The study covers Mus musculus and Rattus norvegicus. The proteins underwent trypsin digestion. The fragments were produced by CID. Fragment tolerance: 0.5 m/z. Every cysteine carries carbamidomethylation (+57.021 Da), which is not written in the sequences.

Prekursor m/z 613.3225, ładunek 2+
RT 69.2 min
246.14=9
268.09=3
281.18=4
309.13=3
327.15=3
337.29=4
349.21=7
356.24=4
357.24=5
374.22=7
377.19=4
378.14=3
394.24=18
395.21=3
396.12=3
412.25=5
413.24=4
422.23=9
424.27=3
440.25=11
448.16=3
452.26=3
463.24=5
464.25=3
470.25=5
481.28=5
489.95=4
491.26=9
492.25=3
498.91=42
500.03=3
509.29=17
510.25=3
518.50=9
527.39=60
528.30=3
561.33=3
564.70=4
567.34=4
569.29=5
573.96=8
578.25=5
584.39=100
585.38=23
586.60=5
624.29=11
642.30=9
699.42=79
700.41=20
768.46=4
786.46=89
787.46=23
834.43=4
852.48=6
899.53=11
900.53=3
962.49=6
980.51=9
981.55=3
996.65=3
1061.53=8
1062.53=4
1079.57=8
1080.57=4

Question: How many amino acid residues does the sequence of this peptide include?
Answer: It contains 12 residues.

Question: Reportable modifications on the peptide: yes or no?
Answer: Nope.

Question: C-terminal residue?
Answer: K, that is, lysine.

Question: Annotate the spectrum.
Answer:
  246.14 y2
  374.22 y3
  584.39 y5
  699.42 y6
  786.46 y7
  899.53 y8
  996.65 y9
  498.91 y9 2+
  327.15 b4
  440.25 b5
  642.30 b7
  852.48 b9
  980.51 b10
  1079.57 b11
  356.24 y3-H2O
  357.24 y3-NH3
  470.25 y4-NH3
  567.34 y5-NH3
  768.46 y7-H2O
  518.50 y10-H2O 2+
  309.13 b4-H2O
  422.23 b5-H2O
  509.29 b6-H2O
  624.29 b7-H2O
  834.43 b9-H2O
  962.49 b10-H2O
  1061.53 b11-H2O
  412.25 a5
  527.39 y10 2+ or b6
  510.25 b6-H2O 13C
  585.38 y5 13C
  700.41 y6 13C
  787.46 y7 13C
  900.53 y8 13C
  981.55 b10 13C
  1080.57 b11 13C

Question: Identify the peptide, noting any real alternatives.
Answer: GDGPLSDPIQVK - secure, 99%